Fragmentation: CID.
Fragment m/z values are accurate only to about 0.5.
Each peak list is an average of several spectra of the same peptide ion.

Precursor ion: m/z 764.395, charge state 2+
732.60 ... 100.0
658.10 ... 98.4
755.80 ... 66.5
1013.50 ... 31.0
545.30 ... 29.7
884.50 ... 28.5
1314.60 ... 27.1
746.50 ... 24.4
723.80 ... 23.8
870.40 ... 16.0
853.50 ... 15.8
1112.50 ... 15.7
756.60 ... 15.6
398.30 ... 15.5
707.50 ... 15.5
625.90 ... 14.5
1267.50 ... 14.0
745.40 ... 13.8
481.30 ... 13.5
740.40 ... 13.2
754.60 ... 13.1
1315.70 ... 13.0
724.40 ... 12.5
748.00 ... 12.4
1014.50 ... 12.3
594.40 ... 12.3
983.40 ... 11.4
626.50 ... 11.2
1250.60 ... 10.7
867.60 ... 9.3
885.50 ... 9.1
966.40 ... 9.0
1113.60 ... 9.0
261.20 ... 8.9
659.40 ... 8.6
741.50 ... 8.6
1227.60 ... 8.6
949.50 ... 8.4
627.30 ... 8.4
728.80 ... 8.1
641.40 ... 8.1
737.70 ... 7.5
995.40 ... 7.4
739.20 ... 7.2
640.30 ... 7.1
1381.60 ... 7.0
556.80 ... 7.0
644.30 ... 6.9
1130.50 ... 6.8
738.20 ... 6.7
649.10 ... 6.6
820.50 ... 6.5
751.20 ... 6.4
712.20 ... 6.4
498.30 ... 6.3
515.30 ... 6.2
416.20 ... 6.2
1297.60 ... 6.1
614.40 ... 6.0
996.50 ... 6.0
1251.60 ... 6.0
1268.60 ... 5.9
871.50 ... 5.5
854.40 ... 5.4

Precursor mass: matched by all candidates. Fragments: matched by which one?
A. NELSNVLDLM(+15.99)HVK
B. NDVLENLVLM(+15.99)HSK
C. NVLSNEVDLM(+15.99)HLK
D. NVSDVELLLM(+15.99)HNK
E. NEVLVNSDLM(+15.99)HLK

Option D, NVSDVELLLM(+15.99)HNK. Matched b and y ions by option: 5 for A, 2 for B, 7 for C, 20 for D and 5 for E.

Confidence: 99%
Peak assignments: 261.20 y2, 398.30 y3, 416.20 b4, 515.30 b5, 545.30 y4, 556.80 y9++, 614.40 y10++, 640.30 y5-H2O, 644.30 b6, 658.10 y5 or y11++, 707.50 y12++, 739.20 b7-H2O, 740.40 b7-NH3, 755.80 prec-H2O++, 853.50 b8-NH3, 854.40 b8-NH3 M+1, 870.40 b8, 871.50 b8 M+1, 884.50 y7, 885.50 y7 M+1, 966.40 b9-NH3, 983.40 b9, 995.40 y8-H2O, 1013.50 y8, 1014.50 y8 M+1, 1112.50 y9 or b10-H2O, 1130.50 b10, 1227.60 y10, 1250.60 b11-NH3, 1251.60 b11-NH3 M+1, 1267.50 b11, 1268.60 b11 M+1, 1297.60 y11-NH3, 1314.60 y11, 1315.70 y11 M+1, 1381.60 b12